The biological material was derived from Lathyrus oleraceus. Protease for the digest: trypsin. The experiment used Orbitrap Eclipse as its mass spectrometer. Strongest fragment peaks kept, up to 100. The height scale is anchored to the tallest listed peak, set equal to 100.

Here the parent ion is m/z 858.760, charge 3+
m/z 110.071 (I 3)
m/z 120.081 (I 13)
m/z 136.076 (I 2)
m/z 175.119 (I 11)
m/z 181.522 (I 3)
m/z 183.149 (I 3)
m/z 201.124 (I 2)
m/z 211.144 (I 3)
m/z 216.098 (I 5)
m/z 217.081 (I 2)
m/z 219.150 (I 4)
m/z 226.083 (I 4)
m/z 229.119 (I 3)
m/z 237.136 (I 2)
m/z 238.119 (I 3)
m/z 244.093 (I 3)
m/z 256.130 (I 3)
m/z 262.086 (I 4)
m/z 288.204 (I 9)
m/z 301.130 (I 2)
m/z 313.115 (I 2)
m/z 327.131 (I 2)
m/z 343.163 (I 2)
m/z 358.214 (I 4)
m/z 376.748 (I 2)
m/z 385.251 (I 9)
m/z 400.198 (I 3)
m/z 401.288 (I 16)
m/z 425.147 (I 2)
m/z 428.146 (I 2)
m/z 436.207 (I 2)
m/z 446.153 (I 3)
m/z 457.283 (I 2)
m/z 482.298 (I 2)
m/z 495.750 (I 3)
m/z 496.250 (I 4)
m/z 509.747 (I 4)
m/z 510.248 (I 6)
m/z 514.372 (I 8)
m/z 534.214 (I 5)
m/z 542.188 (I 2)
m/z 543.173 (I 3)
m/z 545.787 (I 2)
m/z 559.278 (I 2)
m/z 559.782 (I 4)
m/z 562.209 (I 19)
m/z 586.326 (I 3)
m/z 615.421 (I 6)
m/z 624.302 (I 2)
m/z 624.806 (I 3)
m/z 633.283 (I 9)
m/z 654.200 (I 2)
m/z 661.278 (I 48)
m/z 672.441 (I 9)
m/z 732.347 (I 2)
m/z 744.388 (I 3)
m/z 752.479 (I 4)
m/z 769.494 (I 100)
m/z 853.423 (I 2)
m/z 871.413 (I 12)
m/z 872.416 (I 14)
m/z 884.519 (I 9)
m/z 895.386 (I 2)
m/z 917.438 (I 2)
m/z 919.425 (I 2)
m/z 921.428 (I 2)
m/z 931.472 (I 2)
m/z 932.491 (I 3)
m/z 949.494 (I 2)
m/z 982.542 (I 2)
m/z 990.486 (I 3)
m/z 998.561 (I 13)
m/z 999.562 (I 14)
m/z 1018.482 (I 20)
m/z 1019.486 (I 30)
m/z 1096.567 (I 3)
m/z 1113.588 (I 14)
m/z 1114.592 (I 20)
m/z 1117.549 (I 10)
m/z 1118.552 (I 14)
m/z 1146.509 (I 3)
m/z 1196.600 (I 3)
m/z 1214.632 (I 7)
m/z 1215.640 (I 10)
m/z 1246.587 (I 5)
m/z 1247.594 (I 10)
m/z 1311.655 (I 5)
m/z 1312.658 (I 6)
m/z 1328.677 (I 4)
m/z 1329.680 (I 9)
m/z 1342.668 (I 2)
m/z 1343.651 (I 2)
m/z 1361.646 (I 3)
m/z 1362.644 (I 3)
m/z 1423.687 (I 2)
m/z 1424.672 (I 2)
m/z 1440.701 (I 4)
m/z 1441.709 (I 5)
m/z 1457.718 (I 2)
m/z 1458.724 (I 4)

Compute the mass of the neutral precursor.
2573.258 Da = 3 × (m/z − 1.00728).

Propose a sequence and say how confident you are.
TC[+57.0215]YHVPLFVENTDNDPGTILLR
How sure: 99%
Other candidates: n/a

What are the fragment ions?
  110.071 imm H
  120.081 imm F
  136.076 imm Y
  175.119 y1
  183.149 int. PL-CO
  201.124 int. VE-CO
  211.144 int. PL
  216.098 int. NT
  217.081 int. TD
  226.083 int. EN-H2O
  229.119 int. VE
  237.136 int. HV
  238.119 int. PGT-H2O
  244.093 int. EN
  256.130 int. PGT
  262.086 b2
  288.204 y2
  301.130 int. YH
  327.131 int. NDP
  343.163 int. VEN
  358.214 int. PLF
  385.251 y7²⁺
  400.198 int. YHV
  401.288 y3
  425.147 b3
  436.207 b7²⁺
  446.153 int. TDND
  457.283 int. VPLF
  482.298 int. PGTIL
  509.747 b8²⁺
  514.372 y4
  534.214 a4
  559.278 b9²⁺
  562.209 b4
  586.326 int. PLFVE
  615.421 y5
  633.283 a5
  661.278 b5
  672.441 y6
  769.494 y7
  871.413 b7
  884.519 y8
  990.486 a8
  998.561 y9
  999.562 y9 iso1
  1018.482 b8
  1096.567 y10-NH3
  1113.588 y10
  1117.549 b9
  1118.552 b9 iso1
  1214.632 y11
  1246.587 b10
  1311.655 y12-NH3
  1312.658 y12-NH3 iso1
  1328.677 y12
  1440.701 y13-NH3
  1441.709 y13-NH3 iso1
  1457.718 y13
  1458.724 y13 iso1